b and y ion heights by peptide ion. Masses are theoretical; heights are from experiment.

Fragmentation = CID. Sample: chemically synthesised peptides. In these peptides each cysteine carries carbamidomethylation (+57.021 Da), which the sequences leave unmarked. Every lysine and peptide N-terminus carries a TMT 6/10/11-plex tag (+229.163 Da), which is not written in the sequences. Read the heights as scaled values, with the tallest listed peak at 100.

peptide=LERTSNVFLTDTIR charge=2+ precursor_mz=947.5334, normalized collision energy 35
<pre>
(288.203 2) <y2>
(343.254 6) <b1>
(389.251 67) <y3>
(472.297 14) <b2>
(504.278 5) <y4>
(515.298 4) <b7(2+)>
(583.314 1) <y10(2+)>
(588.832 15) <b8(2+)>
(605.325 5) <y5>
(628.398 11) <b3>
(645.374 15) <b9(2+)>
(695.898 7) <b10(2+)>
(711.889 32) <y12(2+)>
(718.409 9) <y6>
(729.446 4) <b4>
(753.412 61) <b11(2+)>
(776.410 6) <y13(2+)>
(803.936 19) <b12(2+)>
(816.478 10) <b5>
(860.478 25) <b13(2+)>
(865.478 14) <y7>
(930.521 53) <b6>
(964.546 7) <y8>
(1029.589 10) <b7>
(1078.589 7) <y9>
(1165.621 14) <y10>
(1176.657 12) <b8>
(1266.669 22) <y11>
(1289.741 11) <b9>
(1390.789 6) <b10>
(1422.770 6) <y12>
(1505.816 100) <b11>
(1551.812 1) <y13>
(1606.864 6) <b12>
(1719.948 22) <b13>
</pre>

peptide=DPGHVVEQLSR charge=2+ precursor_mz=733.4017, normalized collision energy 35
<pre>
(345.197 59) <b1>
(368.203 4) <b5(2+)>
(375.235 1) <y3>
(417.737 2) <b6(2+)>
(442.250 1) <b2>
(482.258 4) <b7(2+)>
(484.270 3) <y8(2+)>
(499.271 5) <b3>
(503.294 16) <y4>
(546.288 10) <b8(2+)>
(561.307 9) <y10(2+)>
(602.830 3) <b9(2+)>
(632.336 5) <y5>
(636.330 11) <b4>
(646.346 3) <b10(2+)>
(735.399 2) <b5>
(830.473 9) <y7>
(834.467 5) <b6>
(963.510 11) <b7>
(967.532 5) <y8>
(1024.553 2) <y9>
(1091.568 3) <b8>
(1121.606 100) <y10>
(1204.652 1) <b9>
(1291.684 2) <b10>
</pre>

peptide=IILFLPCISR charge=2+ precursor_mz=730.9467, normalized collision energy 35
<pre>
(262.151 1) <y2>
(316.663 2) <y5(2+)>
(343.254 64) <b1>
(375.235 2) <y3>
(456.338 57) <b2>
(535.266 2) <y4>
(569.422 55) <b3>
(632.318 54) <y5>
(716.491 53) <b4>
(745.403 26) <y6>
(829.575 69) <b5>
(892.471 67) <y7>
(1005.555 72) <y8>
(1086.658 7) <b7>
(1118.639 100) <y9>
(1199.742 3) <b8>
(1286.774 6) <b9>
</pre>

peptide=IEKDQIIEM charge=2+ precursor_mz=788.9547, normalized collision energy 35
<pre>
(343.254 5) <b1>
(392.185 1) <y3>
(472.297 9) <b2>
(472.794 83) <b4(2+)>
(536.824 59) <b5(2+)>
(593.366 99) <b6(2+)>
(617.831 3) <y8(2+)>
(633.328 2) <y5>
(649.908 86) <b7(2+)>
(714.429 100) <b8(2+)>
(748.355 3) <y6>
(829.555 2) <b3>
(944.582 17) <b4>
(1072.640 4) <b5>
(1105.612 7) <y7>
(1185.724 6) <b6>
(1234.655 6) <y8>
(1298.808 2) <b7>
</pre>

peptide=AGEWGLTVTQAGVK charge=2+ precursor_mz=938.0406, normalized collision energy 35
<pre>
(301.207 12) <b1>
(358.229 10) <b2>
(376.276 60) <y1>
(475.344 14) <y2>
(487.271 72) <b3>
(532.366 51) <y3>
(601.869 2) <y10(2+)>
(603.403 50) <y4>
(673.351 35) <b4>
(730.372 49) <b5>
(731.461 37) <y5>
(759.430 10) <y12(2+)>
(787.941 3) <y13(2+)>
(832.509 100) <y6>
(843.456 67) <b6>
(931.577 8) <y7>
(944.504 29) <b7>
(1032.625 67) <y8>
(1043.572 40) <b8>
(1144.620 25) <b9>
(1145.709 27) <y9>
(1202.731 62) <y10>
(1272.679 26) <b10>
(1343.716 36) <b11>
(1388.810 48) <y11>
(1400.737 19) <b12>
(1499.806 39) <b13>
(1517.853 11) <y12>
(1574.874 17) <y13>
</pre>

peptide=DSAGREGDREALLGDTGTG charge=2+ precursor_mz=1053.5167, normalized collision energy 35
<pre>
(345.197 3) <b1>
(587.294 1) <b9(2+)>
(687.334 1) <b11(2+)>
(716.389 2) <b5>
(800.418 4) <b13(2+)>
(802.387 1) <y16(2+)>
(804.410 1) <y9>
(828.929 5) <b14(2+)>
(837.906 7) <y17(2+)>
(845.431 3) <b6>
(881.422 66) <y18(2+)>
(886.442 100) <b15(2+)>
(902.453 1) <b7>
(936.966 2) <b16(2+)>
(965.477 2) <b17(2+)>
(1016.001 3) <b18(2+)>
(1017.480 28) <b8>
(1089.553 25) <y11>
(1173.581 1) <b9>
(1261.602 3) <y13>
(1373.661 2) <b11>
(1390.645 1) <y14>
</pre>

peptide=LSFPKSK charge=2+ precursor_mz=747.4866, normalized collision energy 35
<pre>
(343.254 26) <b1>
(376.276 14) <y1>
(430.286 37) <b2>
(459.313 28) <y4(2+)>
(463.308 9) <y2>
(516.336 2) <b5(2+)>
(532.847 14) <y5(2+)>
(559.852 21) <b6(2+)>
(576.363 25) <y6(2+)>
(577.355 46) <b3>
(674.407 3) <b4>
(820.566 5) <y3>
(917.618 100) <y4>
(1031.665 5) <b5>
(1064.687 25) <y5>
(1118.697 12) <b6>
(1151.719 54) <y6>
</pre>

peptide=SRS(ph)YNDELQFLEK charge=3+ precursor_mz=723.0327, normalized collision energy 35
<pre>
(237.155 2) <b2(2+)>
(317.202 2) <b1>
(320.654 2) <b3(2+)>
(376.276 43) <y1>
(402.186 3) <b4(2+)>
(447.268 3) <y5(2+)>
(459.208 12) <b5(2+)>
(473.303 4) <b2>
(503.810 1) <y6(2+)>
(505.318 56) <y2>
(516.721 66) <b6(2+)>
(568.332 2) <y7(2+)>
(581.242 40) <b7(2+)>
(618.402 60) <y3>
(625.845 15) <y8(2+)>
(637.784 36) <b8(2+)>
(640.302 4) <b3>
(682.867 8) <y9(2+)>
(701.814 100) <b9(2+)>
(764.398 7) <y10(2+)>
(765.471 69) <y4>
(775.348 58) <b10(2+)>
(803.365 3) <b4>
(831.890 42) <b11(2+)>
(847.897 13) <y11(2+)>
(893.529 27) <y5>
(896.411 25) <b12(2+)>
(917.408 7) <b5>
(925.948 1) <y12(2+)>
(1006.613 21) <y6>
(1032.435 5) <b6>
(1135.656 16) <y7>
(1161.478 2) <b7>
(1250.683 2) <y8>
(1274.562 5) <b8>
(1364.726 2) <y9>
(1527.789 1) <y10>
</pre>